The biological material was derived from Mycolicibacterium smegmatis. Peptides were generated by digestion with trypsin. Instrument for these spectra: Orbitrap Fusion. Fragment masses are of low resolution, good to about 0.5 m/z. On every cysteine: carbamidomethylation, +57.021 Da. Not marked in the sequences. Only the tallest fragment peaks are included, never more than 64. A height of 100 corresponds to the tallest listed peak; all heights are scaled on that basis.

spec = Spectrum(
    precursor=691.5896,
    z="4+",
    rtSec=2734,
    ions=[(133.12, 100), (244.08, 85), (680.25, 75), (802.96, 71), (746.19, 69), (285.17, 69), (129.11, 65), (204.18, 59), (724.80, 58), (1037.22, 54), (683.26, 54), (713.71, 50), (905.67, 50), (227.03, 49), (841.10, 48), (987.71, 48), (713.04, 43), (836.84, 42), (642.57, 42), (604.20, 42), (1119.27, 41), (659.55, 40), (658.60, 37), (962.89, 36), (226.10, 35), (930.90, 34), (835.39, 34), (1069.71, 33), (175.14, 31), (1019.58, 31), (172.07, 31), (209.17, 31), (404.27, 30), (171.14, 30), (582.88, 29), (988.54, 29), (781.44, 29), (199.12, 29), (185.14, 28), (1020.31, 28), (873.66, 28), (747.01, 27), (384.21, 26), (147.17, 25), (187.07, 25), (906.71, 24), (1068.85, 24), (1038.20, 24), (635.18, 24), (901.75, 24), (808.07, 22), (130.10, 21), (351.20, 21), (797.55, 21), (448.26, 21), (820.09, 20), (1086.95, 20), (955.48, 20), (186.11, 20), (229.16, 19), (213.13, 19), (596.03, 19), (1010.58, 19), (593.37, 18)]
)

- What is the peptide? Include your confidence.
  #1 DQNGLVVLDHDEHM[+15.9949]RPGTTVESLGK | high

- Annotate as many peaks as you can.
  129.11: y1-H2O
147.17: y1
187.07: y2-NH3
204.18: y2
226.10: b2-H2O
244.08: b2
404.27: y4
604.20: y16^3 or b11^2
642.57: y17^3
680.25: y18^3
713.04: y19^3
746.19: y20^3
802.96: y22^3
836.84: y15^2
841.10: y23^3
905.67: y16^2
962.89: y17^2
1010.58: y18-H2O^2
1019.58: y18^2
1068.85: y19^2